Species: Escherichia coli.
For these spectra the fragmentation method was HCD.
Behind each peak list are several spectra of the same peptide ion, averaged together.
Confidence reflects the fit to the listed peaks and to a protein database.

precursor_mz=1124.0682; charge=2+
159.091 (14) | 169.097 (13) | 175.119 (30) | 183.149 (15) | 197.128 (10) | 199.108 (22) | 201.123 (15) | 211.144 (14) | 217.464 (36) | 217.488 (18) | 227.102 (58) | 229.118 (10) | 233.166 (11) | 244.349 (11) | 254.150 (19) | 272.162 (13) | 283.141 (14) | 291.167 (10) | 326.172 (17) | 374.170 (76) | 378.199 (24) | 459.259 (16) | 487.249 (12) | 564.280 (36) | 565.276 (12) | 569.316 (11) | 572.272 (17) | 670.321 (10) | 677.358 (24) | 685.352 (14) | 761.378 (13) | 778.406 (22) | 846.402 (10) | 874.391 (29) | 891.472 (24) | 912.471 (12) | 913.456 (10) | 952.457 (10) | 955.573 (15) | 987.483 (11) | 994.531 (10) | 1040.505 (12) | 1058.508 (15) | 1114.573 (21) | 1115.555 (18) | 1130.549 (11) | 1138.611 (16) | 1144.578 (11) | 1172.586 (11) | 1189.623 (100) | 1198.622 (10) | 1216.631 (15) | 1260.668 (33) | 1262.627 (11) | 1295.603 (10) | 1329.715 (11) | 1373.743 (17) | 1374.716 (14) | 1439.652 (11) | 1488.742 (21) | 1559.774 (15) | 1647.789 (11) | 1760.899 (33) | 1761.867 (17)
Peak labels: [(291.167, "y3"), (378.199, "y4"), (564.280, "y5"), (677.358, "y6"), (778.406, "y7"), (891.472, "y8"), (1189.623, "y11"), (1260.668, "y12"), (1373.743, "y13"), (1488.742, "y14"), (1559.774, "y15"), (1760.899, "y18"), (227.102, "b2"), (374.170, "b3"), (487.249, "b4"), (874.391, "b9"), (987.483, "b10"), (1058.508, "b11"), (761.378, "y7-NH3"), (1172.586, "y11-NH3"), (670.321, "b7-H2O"), (1040.505, "b11-H2O"), (199.108, "a2"), (459.259, "a4"), (846.402, "a9"), (1115.555, "precursor-NH3^2"), (169.097, "internal AP"), (201.123, "internal DL-CO"), (229.118, "internal DL"), (159.091, "immonium W"), (565.276, "y5 isotope")]
Sequence: PEFLGGSADLAPSNLTLWSGSK - 0.99
Modifications: none; Formula: C101H155N25O33; Calculated monoisotopic mass: 2246.1219 Da; Share of listed intensity explained: 61%; Backbone bonds with an ion: 14 of 21; Taxon: Escherichia coli